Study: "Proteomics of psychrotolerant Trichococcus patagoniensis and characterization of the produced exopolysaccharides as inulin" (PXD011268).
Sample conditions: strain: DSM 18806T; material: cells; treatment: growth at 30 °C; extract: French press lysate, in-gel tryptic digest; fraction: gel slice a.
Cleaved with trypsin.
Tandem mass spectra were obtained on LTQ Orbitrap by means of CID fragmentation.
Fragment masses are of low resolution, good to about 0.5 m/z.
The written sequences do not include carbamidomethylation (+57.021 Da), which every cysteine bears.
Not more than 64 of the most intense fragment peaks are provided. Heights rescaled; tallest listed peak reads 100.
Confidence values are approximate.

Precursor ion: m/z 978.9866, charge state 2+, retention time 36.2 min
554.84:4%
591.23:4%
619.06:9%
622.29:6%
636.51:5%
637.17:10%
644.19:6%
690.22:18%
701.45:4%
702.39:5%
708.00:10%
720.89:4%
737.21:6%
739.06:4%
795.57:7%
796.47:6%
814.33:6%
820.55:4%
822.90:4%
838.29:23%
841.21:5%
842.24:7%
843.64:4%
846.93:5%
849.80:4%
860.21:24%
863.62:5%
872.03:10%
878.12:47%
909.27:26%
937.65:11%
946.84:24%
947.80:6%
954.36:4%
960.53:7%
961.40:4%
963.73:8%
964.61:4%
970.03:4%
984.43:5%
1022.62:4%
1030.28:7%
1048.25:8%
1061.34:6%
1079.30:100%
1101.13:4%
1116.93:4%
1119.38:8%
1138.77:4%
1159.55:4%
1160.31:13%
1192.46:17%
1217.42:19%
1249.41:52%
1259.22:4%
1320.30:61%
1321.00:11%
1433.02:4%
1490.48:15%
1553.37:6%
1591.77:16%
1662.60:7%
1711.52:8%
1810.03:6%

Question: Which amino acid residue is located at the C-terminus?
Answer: K, that is, lysine.

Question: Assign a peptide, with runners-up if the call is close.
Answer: M(+15.99)M(+15.99)ATGIAGIGLATDSMSAVK (90%)

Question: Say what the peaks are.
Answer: b(6)-H2O at 619.06; y(6) at 622.29; b(6) at 637.17; b(7)-H2O at 690.22; b(7) at 708.00; y(8) at 838.29; b(9)-H2O at 860.21; b(9) at 878.12; y(9) at 909.27; b(11)-H2O at 1030.28; b(11) at 1048.25; y(11)-H2O at 1061.34; y(11) at 1079.30; b(12) at 1119.38; y(12) at 1192.46; y(13) at 1249.41; y(14) at 1320.30; y(16) at 1490.48; b(16) at 1553.37; y(17) at 1591.77; y(18) at 1662.60; b(18) at 1711.52